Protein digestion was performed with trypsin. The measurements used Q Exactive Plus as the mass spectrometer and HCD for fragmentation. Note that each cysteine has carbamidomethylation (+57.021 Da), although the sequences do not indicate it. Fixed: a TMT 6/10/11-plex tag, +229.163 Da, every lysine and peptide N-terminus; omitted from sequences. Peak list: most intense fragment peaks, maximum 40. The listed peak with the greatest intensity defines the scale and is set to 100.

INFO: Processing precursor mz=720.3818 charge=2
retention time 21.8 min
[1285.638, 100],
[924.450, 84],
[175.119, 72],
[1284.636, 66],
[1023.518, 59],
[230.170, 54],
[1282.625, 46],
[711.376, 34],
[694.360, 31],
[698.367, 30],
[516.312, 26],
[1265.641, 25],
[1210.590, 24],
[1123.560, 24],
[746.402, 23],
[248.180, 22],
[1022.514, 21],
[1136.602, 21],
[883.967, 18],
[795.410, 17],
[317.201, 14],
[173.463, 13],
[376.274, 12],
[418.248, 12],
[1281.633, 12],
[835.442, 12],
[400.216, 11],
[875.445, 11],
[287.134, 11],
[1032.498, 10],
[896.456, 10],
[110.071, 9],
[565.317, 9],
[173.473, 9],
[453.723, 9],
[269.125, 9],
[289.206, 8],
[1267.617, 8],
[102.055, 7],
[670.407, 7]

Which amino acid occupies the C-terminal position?
R (arginine).

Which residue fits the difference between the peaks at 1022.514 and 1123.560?
Subtraction gives 101.046, which matches the residue mass of threonine (T) (101.048).

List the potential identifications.
STFETEVLER (0.99)

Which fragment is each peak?
102.055 (imm E); 175.119 (y1); 230.170 (cleaved tag); 287.134 (y2-NH3); 289.206 (a1); 317.201 (b1); 400.216 (y3-NH3); 418.248 (b2); 516.312 (y4); 565.317 (b3); 694.360 (b4); 711.376 (parent-H2O^2); 746.402 (y6); 795.410 (b5); 875.445 (y7); 896.456 (a6); 924.450 (b6); 1022.514 (y8); 1023.518 (b7); 1123.560 (y9); 1136.602 (b8); 1265.641 (b9)

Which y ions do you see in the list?
y1, y4, y6, y7, y8 and y9.